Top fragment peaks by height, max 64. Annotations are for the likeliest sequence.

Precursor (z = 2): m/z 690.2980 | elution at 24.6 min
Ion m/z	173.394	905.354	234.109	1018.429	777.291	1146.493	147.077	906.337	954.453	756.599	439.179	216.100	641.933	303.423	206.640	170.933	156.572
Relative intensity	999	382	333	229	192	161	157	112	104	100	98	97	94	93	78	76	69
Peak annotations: y_1 = 147.077, y_2-H2O = 216.100, y_2 = 234.109, b_6 = 777.291, b_7 = 905.354, b_8 = 1018.429, b_9 = 1146.493
Ranked matches:
- M(+15.99)SFHEEQLQSQ (fairly high)
- MSFH(+15.99)EEQLQSQ (very low)
PTMs: oxidation on M1
Elemental formula: C57H86N16O22S
Theoretical neutral mass: 1378.5823 Da
Share of listed intensity explained: 46%
Bond coverage: 5 of 10
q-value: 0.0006
Protein: Heme A synthase (ctaA1, A0A0D8FYV8)
Location: 305-315
Protein's organism: Ferrimicrobium acidiphilum
Order taken from the database: M1-E6

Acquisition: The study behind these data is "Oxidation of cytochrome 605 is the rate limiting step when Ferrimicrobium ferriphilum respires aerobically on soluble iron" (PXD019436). In terms of species, the sample is from Ferrimicrobium acidiphilum DSM 19497. Conditions of this sample: run type: fraction series; strain: DSM 19497; material: cells; fraction: basic reverse phase fraction 02. The protease here was trypsin. Tandem mass spectra were obtained on Orbitrap Fusion by means of HCD fragmentation.